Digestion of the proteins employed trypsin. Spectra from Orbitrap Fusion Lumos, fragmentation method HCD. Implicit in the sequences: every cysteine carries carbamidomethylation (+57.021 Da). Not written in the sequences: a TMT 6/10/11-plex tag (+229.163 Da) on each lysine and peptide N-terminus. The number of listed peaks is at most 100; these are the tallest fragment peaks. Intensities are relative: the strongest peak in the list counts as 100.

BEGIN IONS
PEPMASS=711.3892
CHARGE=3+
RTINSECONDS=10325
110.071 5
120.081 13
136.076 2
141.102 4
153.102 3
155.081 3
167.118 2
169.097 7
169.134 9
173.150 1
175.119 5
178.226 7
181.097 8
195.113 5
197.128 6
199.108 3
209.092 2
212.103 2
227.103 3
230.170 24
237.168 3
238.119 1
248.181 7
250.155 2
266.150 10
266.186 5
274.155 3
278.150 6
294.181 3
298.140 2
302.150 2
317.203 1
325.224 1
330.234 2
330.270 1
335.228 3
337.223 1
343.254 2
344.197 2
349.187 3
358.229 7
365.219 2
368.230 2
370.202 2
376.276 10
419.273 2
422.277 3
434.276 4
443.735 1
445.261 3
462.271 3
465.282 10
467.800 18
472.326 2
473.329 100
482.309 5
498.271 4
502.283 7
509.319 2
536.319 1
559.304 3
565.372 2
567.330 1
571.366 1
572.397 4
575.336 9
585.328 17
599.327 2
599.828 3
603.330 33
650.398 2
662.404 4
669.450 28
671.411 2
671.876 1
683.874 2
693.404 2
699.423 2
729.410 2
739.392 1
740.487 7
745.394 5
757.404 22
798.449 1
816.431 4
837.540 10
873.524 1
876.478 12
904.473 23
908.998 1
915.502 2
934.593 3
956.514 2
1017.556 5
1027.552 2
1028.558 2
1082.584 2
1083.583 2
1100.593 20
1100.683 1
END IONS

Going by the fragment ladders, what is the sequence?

The precursor at m/z 711.3892 with charge 3+ has a neutral mass of 2131.146 Da.

y series read C-terminus first; origin at water plus a proton (19.018):
y1 376.276: +357.258 = K(+229.16)
y2 473.329: +97.053 = P
y3 572.397: +99.068 = V
y4 669.450: +97.053 = P
y5 740.487: +71.037 = A
y6 837.540: +97.053 = P
y7 934.593: +97.053 = P
Delta mass, final y ion to intact peptide (MH+): 1197.56 = a gap that this step does not resolve

In the b series, reading runs from the N-terminus and begins at a proton (1.007):
b1 358.229: +357.222 = Q with the terminal +229.16
b2 445.261: +87.032 = S
b3 502.283: +57.022 = G
b4 603.330: +101.047 = T
b6 757.404: +154.074 = a gap that could be G + P
b7 904.473: +147.069 = F
b8 1017.556: +113.083 = L/I

The complement of y 934.593 lies 181.01 from b 1017.556: T(+79.97)

Together the steps give QSGT[gap 154.074]FLT(ph)PPAPVPK, with each open stretch written as its mass. Any L could be I.

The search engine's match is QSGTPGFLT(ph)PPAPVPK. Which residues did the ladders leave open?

PG weighs 154.074, for the gap of 154.074.
The whole peptide comes to 2131.148 Da, against 2131.146 measured.

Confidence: high
Annotated peaks: 376.276 = y(1) | 473.329 = y(2) | 237.168 = y(2)^2 | 572.397 = y(3) | 669.450 = y(4) | 335.228 = y(4)^2 | 740.487 = y(5) | 837.540 = y(6) | 419.273 = y(6)^2 | 934.593 = y(7) | 467.800 = y(7)^2 | 358.229 = b(1) | 445.261 = b(2) | 502.283 = b(3) | 603.330 = b(4) | 757.404 = b(6) | 904.473 = b(7) | 1017.556 = b(8) | 509.319 = y(8)-98^2 | 739.392 = b(6)-18 | 1100.593 = b(9)-98 | 330.234 = a(1) | 575.336 = a(4) | 729.410 = a(6) | 876.478 = a(7) | 141.102 = int(PA-28) | 155.081 = int(PG) | 167.118 = int(PP-28) | 169.097 = int(PA) | 169.134 = int(PV-28) | 181.097 = int(TP-18) | 195.113 = int(PP) | 197.128 = int(PV) | 199.108 = int(TP) | 266.150 = int(PPA) | 294.181 = int(PVP) | 302.150 = int(PGF) | 365.219 = int(PAPV) | 462.271 = int(PPAPV) | 120.081 = imm F | 230.170 = tag ion